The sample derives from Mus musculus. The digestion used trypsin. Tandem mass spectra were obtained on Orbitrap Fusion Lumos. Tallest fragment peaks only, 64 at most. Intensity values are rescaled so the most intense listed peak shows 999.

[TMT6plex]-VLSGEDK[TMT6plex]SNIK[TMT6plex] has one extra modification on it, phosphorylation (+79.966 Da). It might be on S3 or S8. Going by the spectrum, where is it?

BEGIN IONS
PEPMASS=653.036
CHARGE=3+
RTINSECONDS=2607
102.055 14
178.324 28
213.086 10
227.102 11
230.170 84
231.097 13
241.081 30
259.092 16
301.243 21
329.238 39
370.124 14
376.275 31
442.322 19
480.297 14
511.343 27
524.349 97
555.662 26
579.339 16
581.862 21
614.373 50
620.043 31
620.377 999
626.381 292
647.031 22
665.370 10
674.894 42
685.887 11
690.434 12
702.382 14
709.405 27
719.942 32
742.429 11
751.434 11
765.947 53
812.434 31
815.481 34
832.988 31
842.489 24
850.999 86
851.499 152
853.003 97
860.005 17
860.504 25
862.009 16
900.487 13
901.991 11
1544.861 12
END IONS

With the modification on S3 there is a fit to y5++ at 524.349, y6++ at 581.862 and y8++ at 674.894; with it on S8 there is not. S3 bears the modification, and the peptide is [TMT6plex]-VLS[Phospho]GEDK[TMT6plex]SNIK[TMT6plex].

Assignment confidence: almost certain, 99%
Peaks accounted for:
E immonium: 102.055
intact tag: 230.170
a1: 301.243
b1: 329.238
y1: 376.275
b2: 442.322
b3-H3PO4: 511.343
y5++: 524.349
y6++: 581.862
p-H3PO4+++: 620.377
p-H2O+++: 647.031
y8++: 674.894
b9-H3PO4++: 685.887
y4: 690.434
y9-H3PO4++: 709.405
b10-H3PO4++: 742.429
y10-H3PO4++: 765.947
b6-H3PO4: 812.434